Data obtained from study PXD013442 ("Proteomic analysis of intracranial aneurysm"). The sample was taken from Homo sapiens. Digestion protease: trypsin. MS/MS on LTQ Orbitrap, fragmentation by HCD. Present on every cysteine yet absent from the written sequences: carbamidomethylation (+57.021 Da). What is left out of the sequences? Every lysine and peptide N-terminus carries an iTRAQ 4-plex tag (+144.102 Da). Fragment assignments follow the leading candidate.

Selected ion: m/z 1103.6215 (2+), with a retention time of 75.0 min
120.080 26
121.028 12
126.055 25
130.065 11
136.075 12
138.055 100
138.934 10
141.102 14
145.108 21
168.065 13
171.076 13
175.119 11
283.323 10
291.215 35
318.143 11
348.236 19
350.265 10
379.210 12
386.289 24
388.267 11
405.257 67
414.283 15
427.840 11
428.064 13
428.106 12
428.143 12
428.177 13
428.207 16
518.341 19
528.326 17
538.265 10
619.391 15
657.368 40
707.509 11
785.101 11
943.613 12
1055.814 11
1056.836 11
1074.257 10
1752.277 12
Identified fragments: 291.215 y1 +K; 348.236 y2 +G; 405.257 y3 +G; 518.341 y4 +I; 619.391 y5 +T; 414.283 b3 +VGL; 528.326 b4 +N; 657.368 b5 +E; 386.289 a3; 136.075 imm Y; 145.108 tag ion
Proposed peptide: VGLNELYNGQILETIGGK [90%]
Intensity explained: 39%
Cleavages seen: 8 of 17
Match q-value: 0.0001
Protein: Periostin (POSTN, Q15063)
Position in protein: 438-455
Stretches of unproven order: V1-L3, L6-E13